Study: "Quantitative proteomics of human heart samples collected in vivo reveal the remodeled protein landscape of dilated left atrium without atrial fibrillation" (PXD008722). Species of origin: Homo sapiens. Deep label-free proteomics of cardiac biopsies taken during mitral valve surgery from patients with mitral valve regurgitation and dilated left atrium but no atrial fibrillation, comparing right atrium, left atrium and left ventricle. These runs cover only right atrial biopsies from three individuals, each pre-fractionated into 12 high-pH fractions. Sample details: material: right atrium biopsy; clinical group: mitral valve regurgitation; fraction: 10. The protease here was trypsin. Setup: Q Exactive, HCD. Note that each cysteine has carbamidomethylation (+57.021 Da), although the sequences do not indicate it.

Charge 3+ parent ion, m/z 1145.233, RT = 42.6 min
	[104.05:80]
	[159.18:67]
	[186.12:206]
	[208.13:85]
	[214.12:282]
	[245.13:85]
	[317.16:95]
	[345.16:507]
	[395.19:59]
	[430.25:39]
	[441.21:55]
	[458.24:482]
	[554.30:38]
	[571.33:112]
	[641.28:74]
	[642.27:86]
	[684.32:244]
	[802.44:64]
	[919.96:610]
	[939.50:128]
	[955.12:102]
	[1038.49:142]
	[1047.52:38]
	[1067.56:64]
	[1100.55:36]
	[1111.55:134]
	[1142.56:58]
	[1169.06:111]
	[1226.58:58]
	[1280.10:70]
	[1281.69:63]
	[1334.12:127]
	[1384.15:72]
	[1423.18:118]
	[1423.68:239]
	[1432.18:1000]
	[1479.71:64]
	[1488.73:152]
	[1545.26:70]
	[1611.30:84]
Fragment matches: [(104.05, "M immonium"), (186.12, "a(2)+"), (214.12, "b(2)+"), (245.13, "int(ML)"), (317.16, "a(3)+"), (345.16, "b(3)+"), (430.25, "a(4)+"), (441.21, "b(4)-NH3+"), (458.24, "b(4)+"), (554.30, "b(5)-NH3+"), (571.33, "b(5)+"), (1047.52, "y(17)++"), (1111.55, "y(19)++"), (1169.06, "y(20)++"), (1226.58, "y(21)++"), (1334.12, "y(24)++"), (1423.18, "y(26)-H2O++"), (1423.68, "y(26)-NH3++"), (1432.18, "y(26)++"), (1479.71, "y(27)-H2O++"), (1488.73, "y(27)++"), (1545.26, "y(28)++")]
Interpretation: NVMLLPVGSADDGAHSQNEKLNRYNYIEGTK
Probability: 0.90
Explained intensity: 66%
Cleavages seen: 9 of 30
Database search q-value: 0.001